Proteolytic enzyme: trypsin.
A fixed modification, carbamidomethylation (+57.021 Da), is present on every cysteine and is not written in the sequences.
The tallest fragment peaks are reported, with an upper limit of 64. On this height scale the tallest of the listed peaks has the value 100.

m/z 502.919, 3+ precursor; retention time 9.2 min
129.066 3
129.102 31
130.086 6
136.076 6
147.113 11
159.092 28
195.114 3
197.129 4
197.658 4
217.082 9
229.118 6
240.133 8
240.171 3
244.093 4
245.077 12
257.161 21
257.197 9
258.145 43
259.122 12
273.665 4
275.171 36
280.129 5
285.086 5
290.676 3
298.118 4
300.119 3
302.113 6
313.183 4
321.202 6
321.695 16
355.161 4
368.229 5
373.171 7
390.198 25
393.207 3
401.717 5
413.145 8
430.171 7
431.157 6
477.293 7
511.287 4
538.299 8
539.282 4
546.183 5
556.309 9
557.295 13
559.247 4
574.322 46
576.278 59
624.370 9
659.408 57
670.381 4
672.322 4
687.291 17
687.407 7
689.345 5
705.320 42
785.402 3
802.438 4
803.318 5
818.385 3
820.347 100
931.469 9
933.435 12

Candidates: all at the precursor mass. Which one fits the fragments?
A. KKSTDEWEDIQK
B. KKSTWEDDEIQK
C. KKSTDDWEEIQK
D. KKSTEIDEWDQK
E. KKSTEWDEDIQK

D; KKSTEIDEWDQK.

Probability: 0.99
Ions assigned: 147.11 is y1; 275.17 is y2; 390.20 is y3; 576.28 is y4; 705.32 is y5; 820.35 is y6; 933.44 is y7; 257.20 is b2; 129.10 is b2^2; 574.32 is b5; 687.41 is b6; 401.72 is b7^2; 931.47 is b8; 130.09 is y1-17; 257.16 is y2-18; 258.15 is y2-17; 373.17 is y3-17; 559.25 is y4-17; 280.13 is y4-17^2; 803.32 is y6-17; 240.17 is b2-17; 556.31 is b5-18; 557.30 is b5-17; 670.38 is b6-17; 785.40 is b7-17; 393.21 is b7-17^2; 659.41 is a6; 217.08 is DE-28 internal; 229.12 is ID internal; 244.09 is DQ internal; 245.08 is DE internal; 302.11 is WD internal; 413.15 is DEW-18 internal; 430.17 is WDQ internal; 431.16 is DEW internal; 546.18 is DEWD internal; 159.09 is W immonium